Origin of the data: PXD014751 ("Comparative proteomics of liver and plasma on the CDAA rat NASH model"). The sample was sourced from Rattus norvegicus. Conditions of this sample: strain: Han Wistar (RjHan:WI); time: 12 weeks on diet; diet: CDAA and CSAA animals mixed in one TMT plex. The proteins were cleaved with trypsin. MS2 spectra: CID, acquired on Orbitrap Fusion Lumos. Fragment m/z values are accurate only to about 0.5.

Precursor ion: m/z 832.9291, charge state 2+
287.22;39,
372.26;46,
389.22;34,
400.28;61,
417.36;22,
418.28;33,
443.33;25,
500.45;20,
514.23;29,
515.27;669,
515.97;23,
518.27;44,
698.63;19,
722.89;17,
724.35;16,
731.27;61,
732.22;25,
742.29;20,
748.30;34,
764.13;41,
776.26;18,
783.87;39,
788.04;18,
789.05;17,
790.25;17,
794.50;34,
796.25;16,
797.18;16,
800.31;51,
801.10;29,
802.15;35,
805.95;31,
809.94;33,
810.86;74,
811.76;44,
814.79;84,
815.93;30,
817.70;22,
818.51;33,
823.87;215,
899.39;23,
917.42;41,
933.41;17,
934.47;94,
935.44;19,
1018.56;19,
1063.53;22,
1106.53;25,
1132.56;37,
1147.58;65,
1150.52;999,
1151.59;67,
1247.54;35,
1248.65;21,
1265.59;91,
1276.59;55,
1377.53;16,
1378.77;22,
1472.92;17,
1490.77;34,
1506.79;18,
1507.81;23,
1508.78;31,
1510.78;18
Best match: [TMT6plex]-GLN[Deamidated]SESVTEETLR (confident, 99%)
Modifications: a TMT 6/10/11-plex tag on the N-terminus and deamidation on N3
Molecular formula: C66[13C]4H118N17[15N]O28
Calculated mass: 1663.8467 Da
Explained intensity: 71%
Bonds covered: 11 of 12
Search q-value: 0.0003
Species: Rattus norvegicus
Observed mass: 1663.844 Da
Marked peaks:
287.22,b1
389.22,y3
400.28,b2
515.27,b3
518.27,y4
748.30,y6
800.31,b6-H2O
818.51,b6
823.87,prec-H2O++
899.39,b7-H2O
934.47,y8
935.44,y8 isotope
1018.56,b8
1063.53,y9
1132.56,y10-H2O
1147.58,b9
1150.52,y10
1151.59,y10 isotope
1247.54,y11-H2O
1248.65,y11-H2O isotope
1265.59,y11
1276.59,b10
1378.77,y12
1490.77,b12